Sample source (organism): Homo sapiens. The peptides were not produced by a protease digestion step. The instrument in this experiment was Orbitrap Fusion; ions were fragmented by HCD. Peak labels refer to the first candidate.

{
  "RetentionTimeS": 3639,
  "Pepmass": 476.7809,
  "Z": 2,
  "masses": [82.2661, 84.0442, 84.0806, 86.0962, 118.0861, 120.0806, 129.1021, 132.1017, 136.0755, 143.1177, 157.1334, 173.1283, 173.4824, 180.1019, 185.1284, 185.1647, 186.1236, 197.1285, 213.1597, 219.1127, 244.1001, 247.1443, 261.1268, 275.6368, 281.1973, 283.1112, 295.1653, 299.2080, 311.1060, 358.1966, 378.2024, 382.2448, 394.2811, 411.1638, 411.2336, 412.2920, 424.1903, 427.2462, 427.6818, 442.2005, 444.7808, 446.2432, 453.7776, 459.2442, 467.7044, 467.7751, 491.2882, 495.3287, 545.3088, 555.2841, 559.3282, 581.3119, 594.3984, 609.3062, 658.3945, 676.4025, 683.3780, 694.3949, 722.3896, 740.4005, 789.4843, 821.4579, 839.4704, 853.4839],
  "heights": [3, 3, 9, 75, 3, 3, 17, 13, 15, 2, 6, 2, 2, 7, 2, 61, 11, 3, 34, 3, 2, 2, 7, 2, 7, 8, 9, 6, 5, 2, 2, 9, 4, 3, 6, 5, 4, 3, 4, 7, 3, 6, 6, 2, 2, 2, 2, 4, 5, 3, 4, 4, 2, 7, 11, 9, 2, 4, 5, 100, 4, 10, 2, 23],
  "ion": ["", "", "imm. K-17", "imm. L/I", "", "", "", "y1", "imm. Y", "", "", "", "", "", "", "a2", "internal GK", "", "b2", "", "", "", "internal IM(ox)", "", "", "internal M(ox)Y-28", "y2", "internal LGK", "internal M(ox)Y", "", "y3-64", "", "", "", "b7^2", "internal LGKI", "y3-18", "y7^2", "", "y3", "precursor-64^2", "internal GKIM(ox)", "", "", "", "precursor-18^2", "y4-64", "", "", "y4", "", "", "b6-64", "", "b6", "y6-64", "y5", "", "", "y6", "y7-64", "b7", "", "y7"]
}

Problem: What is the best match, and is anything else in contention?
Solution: VLGKIM(ox)YI (0.99)

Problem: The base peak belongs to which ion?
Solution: Peak m/z 740.4005 -> y6: the last 6 residues (GKIMYI), charge 1+.

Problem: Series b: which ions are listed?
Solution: b2, b6 and b7.